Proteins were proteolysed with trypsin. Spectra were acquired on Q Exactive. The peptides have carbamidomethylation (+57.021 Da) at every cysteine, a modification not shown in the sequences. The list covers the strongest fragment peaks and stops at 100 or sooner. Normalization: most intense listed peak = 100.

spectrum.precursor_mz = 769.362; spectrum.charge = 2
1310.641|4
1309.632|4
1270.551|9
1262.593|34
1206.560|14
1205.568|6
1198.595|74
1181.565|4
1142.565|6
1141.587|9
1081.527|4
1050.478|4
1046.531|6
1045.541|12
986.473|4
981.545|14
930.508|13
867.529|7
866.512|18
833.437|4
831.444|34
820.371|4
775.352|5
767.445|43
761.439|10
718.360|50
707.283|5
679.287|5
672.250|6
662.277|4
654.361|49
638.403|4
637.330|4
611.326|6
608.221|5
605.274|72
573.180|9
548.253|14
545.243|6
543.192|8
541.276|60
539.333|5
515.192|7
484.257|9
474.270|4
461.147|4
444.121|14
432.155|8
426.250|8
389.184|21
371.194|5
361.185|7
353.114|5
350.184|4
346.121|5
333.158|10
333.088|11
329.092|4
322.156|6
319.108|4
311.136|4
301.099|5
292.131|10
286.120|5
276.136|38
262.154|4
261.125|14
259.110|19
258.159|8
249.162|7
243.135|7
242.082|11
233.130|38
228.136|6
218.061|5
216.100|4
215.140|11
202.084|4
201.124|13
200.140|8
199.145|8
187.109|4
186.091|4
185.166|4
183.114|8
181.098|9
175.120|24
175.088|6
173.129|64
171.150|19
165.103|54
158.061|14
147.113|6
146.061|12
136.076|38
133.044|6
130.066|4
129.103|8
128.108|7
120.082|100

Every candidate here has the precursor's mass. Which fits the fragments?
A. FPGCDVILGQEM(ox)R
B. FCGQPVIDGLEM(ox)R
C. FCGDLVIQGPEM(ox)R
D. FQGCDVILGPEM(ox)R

Option: D; peptide: FQGCDVILGPEM(ox)R. The b and y ion matches total 2 for A, 3 for B, 4 for C and 15 for D.

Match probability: 99%
Peak labels:
immonium F: 120.082
y11-CH4SO+: 1198.595
y5+: 605.274
y5-CH4SO+: 541.276
y6+: 718.360
y6-CH4SO+: 654.361
y7-CH4SO+: 767.445
b2+: 276.136
y11+: 1262.593
y7+: 831.444
y1+: 175.120
b2-NH3+: 259.110
y8-CH4SO+: 866.512
y9-CH4SO+: 981.545
y4+: 548.253
y8+: 930.508
y9+: 1045.541
internal GCD: 333.088
b3+: 333.158
y4-CH4SO+: 484.257
internal GCDV: 432.155
y2-CH4SO+: 258.159
y2+: 322.156
y10+: 1205.568
immonium C(cam): 133.044
a6+: 679.287
b6+: 707.283
b5+: 608.221
internal QGC: 346.121
internal QGCD: 461.147
b7+: 820.371